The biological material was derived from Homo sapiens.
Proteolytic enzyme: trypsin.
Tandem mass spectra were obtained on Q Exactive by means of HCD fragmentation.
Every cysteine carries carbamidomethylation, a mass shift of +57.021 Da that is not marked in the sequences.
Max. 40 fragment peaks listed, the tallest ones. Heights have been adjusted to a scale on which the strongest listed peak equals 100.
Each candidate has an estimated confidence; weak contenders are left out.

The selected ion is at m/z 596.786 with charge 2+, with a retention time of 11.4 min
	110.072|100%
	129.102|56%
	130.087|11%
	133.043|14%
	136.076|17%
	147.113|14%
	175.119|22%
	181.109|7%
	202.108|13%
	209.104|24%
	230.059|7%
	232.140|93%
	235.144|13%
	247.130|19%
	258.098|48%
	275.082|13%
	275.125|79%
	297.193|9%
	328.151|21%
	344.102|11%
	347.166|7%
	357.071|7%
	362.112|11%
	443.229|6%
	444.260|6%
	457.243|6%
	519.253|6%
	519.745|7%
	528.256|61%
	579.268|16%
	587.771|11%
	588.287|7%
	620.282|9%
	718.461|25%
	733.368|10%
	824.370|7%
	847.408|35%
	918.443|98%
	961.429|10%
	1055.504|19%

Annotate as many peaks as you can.
imm. H (110.072), imm. C(cam) (133.043), y_1 (175.119), internal HA-CO (181.109), internal HA (209.104), y_2 (232.140), a_2 (247.130), b_2 (275.125), b_3-H2O (328.151), y_3 (347.166), y_4-NH3 (443.229), y_9-NH3++ (519.745), y_9++ (528.256), y_5 (620.282), y_6 (733.368), y_7 (847.408), y_8 (918.443), b_8 (961.429), y_9 (1055.504)

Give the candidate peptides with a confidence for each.
  HHANLCLN[Deamidated]GR (0.99)

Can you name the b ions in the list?
b2 and b8.

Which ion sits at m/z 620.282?
m/z 620.282 corresponds to y_5, i.e. the last 5 residues (CLNGR), charge 1+.

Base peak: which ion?
Assignment for m/z 110.072: imm. H, i.e. the immonium ion of histidine.